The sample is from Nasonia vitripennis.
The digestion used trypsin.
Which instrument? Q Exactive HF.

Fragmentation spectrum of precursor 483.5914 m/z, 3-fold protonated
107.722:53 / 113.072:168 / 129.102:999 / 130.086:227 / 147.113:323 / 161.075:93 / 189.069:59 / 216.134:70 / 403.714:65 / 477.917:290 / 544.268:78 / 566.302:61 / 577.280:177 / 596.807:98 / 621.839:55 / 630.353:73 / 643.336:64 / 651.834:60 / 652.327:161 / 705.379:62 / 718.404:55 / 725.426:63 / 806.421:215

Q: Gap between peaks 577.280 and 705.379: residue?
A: The gap amounts to 128.099; the matching residue is lysine (K) at residue mass 128.095.

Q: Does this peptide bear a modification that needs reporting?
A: No, there is none to report.

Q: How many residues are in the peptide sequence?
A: 13 residues long.

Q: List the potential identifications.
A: KQESAVTKEETAK, 99%

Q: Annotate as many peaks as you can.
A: 129.102 -> y1-H2O, 147.113 -> y1, 477.917 -> precursor-NH3^3, 130.086 -> y1-NH3, 806.421 -> y7, 577.280 -> y5, 652.327 -> y12-NH3^2, 596.807 -> y11^2, 544.268 -> b5, 403.714 -> y7^2, 643.336 -> b6, 705.379 -> y6, 651.834 -> b12^2

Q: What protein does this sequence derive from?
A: Tubulin polymerization-promoting protein homolog (A0A7M7G5M3), residues 8 to 20.